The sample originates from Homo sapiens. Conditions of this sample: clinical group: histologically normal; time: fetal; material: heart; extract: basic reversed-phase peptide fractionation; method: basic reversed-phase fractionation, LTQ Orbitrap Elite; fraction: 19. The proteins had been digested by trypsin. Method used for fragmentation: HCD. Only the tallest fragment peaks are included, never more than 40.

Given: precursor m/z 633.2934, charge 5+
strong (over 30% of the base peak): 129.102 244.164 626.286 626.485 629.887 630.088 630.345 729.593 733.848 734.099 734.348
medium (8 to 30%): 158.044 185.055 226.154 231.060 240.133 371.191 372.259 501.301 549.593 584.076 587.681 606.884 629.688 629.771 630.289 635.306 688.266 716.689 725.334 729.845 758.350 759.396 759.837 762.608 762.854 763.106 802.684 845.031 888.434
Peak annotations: {"129.102": "y1-H2O+", "244.164": "y2+", "630.088": "precursor-NH3^5 isotope", "629.887": "precursor-NH3^5", "630.345": "y5+", "501.301": "y4+", "630.289": "precursor-NH3^5 2nd isotope", "629.688": "precursor-H2O^5", "845.031": "b20+++", "231.060": "b2+", "372.259": "y3+", "635.306": "y15+++", "226.154": "y2-H2O+", "888.434": "y7+", "688.266": "b5+", "371.191": "y6-H2O++", "549.593": "y13+++"}
Candidate peptides: {"N[Deamidated]DWRDAEENKKEDKEKEEEEEEKPK": "85%"}
Mods: deamidation on N1
Elemental formula: C131H204N36O55
Mass error: +1.1 ppm
Order taken from the database: N1-D2, W3-D5, A6-K10, K11-E12, D13-E18, P24-K25